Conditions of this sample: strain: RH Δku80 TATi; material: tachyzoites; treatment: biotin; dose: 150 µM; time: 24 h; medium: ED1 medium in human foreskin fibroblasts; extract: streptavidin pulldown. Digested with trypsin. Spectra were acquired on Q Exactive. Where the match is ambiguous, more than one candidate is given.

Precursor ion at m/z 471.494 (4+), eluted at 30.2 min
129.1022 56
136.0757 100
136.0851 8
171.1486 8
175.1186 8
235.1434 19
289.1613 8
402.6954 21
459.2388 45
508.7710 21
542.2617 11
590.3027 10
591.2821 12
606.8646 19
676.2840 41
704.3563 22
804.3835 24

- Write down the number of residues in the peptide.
  Number of residues: 16.

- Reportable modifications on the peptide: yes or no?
  Modifications to report: none.

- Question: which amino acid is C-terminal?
  The residue is arginine (R).

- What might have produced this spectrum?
  KFEADLYVLKEEEGGR (confidence 99%)

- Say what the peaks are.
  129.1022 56 ?
136.0757 100 Imm-Y
136.0851 8 ?
171.1486 8 ?
175.1186 8 y1
235.1434 19 ?
289.1613 8 y3
402.6954 21 y7(2+)
459.2388 45 y8(2+)
508.7710 21 y9(2+)
542.2617 11 ?
590.3027 10 y10(2+)
591.2821 12 b5
606.8646 19 ?
676.2840 41 y6
704.3563 22 b6
804.3835 24 y7

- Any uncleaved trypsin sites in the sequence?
  2 left uncut: after K1 and K10.

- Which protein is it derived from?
  Elongation factor Tu (BN1205_072470, B9PLT1), residues 460 to 475.

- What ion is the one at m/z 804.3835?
  That peak, m/z 804.3835, is y7: the last 7 residues (KEEEGGR), charge 1+.

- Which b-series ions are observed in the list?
  b5 and b6.